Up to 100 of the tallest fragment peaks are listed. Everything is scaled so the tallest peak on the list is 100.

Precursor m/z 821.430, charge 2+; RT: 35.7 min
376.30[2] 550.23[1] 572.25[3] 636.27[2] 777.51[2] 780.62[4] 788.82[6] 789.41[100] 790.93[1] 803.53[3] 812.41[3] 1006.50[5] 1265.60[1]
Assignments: 1006.50 [y7+], 812.41 [precursor-H2O++], 572.25 [y3-H2O+], 636.27 [b4+], 376.30 [y1+], 1265.60 [y10+]
Sequences that fit:
1) [+229.1629]-M[+15.9949]SGDNSSQLTK[+229.1629] [0.90]
Molecular formula: C61[13C]8H118N16[15N]2O25S
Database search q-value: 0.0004
Residues whose order the peaks leave open: S2-D4, N5-T10

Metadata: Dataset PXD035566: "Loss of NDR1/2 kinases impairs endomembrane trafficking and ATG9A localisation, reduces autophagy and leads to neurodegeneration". Organism(s): Mus musculus. Experimental condition: strain: C57BL/6J background; material: hippocampus; time: postnatal day 20; extract: total proteome (phospho-enrichment flow-through), high-pH reversed-phase fraction; tmt mix: 5 control and 5 Ndr1/2 double knockout hippocampi; fraction: high-pH fraction 4. Cleavage enzyme: trypsin. Instrument = Orbitrap Eclipse; fragmentation = CID. Fragment tolerance: 0.5 m/z.